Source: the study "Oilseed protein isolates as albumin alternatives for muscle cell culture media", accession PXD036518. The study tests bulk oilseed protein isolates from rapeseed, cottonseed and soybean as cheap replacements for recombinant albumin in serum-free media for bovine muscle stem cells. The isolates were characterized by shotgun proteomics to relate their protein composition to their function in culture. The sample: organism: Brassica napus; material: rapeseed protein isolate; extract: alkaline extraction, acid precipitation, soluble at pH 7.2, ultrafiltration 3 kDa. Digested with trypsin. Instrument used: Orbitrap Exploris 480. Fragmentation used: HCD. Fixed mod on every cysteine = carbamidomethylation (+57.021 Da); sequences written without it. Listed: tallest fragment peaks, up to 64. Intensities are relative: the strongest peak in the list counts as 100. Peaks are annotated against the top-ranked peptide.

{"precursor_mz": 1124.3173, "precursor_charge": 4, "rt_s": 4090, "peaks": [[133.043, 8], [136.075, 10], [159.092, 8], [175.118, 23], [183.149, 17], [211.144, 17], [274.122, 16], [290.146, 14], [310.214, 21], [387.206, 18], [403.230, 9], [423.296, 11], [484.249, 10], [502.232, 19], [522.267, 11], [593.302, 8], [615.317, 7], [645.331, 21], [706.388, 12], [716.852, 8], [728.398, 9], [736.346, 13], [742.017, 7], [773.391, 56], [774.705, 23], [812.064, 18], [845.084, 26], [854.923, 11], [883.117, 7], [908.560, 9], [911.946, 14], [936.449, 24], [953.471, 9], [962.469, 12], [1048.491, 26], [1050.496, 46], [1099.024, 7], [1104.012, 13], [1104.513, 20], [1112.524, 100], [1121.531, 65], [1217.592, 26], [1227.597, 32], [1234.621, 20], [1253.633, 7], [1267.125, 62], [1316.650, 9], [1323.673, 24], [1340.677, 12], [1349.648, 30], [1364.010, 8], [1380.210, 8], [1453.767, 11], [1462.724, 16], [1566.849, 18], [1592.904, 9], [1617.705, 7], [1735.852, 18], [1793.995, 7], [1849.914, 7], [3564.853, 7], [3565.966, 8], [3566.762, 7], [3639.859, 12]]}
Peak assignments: 133.043: imm C(cam), 136.075: imm Y, 159.092: imm W, 175.118: y1, 183.149: int(PL-CO), 211.144: int(PL), 274.122: int(IC), 290.146: y2, 310.214: int(PLV), 387.206: int(IIC), 403.230: y3, 423.296: int(PLVI), 484.249: int(QNQL), 502.232: int(CLLD), 522.267: b5, 593.302: b6, 645.331: y5, 706.388: b7, 716.852: b14 2+, 742.017: b21 3+, 773.391: y6, 812.064: b23 3+, 845.084: b24 3+, 854.923: b16 2+, 911.946: b17 2+, 936.449: y7, 953.471: b18-H2O 2+, 962.469: b18 2+, 1048.491: b20 2+, 1050.496: y8, 1104.012: b21-NH3 2+, 1104.513: y9-NH3, 1112.524: b21 2+, 1121.531: y9, 1217.592: b23 2+, 1234.621: y10, 1267.125: b24 2+, 1323.673: b25 2+, 1349.648: y11, 1380.210: b26 2+, 1462.724: y12, 1735.852: y14
Candidate: HGDVIAITAGSSHWIYNTGDQPLVIICLLDIANYQNQLDR
Conf.: 99%
Next best: none found
PTMs: only the fixed ones; Chemical formula: C199H309N55O62S; Matched intensity: 80%; Cleavages seen: 24 of 39; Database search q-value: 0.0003; Precursor neutral mass: 4493.240 Da